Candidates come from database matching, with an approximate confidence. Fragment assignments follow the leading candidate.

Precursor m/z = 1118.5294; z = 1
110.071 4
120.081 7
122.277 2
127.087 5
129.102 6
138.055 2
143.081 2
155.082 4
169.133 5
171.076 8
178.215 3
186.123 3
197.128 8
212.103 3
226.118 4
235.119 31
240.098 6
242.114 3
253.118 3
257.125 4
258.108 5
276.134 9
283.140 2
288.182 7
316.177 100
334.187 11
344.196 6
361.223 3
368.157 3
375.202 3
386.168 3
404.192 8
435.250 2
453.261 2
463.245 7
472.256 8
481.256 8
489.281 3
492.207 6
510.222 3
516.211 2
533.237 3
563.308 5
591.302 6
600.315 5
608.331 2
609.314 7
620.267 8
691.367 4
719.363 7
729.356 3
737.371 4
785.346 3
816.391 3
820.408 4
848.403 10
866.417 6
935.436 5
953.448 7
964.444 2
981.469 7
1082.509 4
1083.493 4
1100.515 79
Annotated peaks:
110.071: Imm-H
120.081: Imm-F
169.133: int(PV-CO)
197.128: int(PV)
235.119: b2
240.098: int(QE-H2O)
253.118: y2
257.125: int(QQ)
258.108: int(QE)
276.134: int(FQ)
334.187: b3
344.196: int(PVF)
368.157: int(QQE-H2O)
375.202: int(VFQ)
386.168: int(QQE)
404.192: int(FQQ)
453.261: a4
463.245: b4-H2O
472.256: int(PVFQ)
481.256: b4
492.207: y4-H2O
510.222: y4
533.237: int(FQQE)
591.302: b5-H2O
600.315: int(PVFQQ)
609.314: b5
620.267: y5-H2O
719.363: b6-H2O
729.356: int(PVFQQE)
737.371: b6
785.346: y6
848.403: b7-H2O
866.417: b7
935.436: b8-H2O
953.448: b8
964.444: y8-NH3
981.469: y8
1100.515: p-H2O
Peptide candidates: {"HPVFQQESF": 0.99}
Modifications: none
Precursor mass error: +2.6 ppm
Bond coverage: 8 of 8
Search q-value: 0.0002
From protein: Methylated-DNA--protein-cysteine methyltransferase (MGMT, P16455)
Position in protein: 86-94
Neutral mass: 1117.522 Da
Order not fixed by the main ion series: none

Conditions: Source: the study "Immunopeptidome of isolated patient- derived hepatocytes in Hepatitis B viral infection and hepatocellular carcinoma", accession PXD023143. Organism of origin: Homo sapiens. Conditions of this sample: extract: HLA-I bound peptides (immunoprecipitation). Note that the peptides were measured with no protease digestion. Spectra were recorded on Orbitrap Fusion Lumos using HCD fragmentation.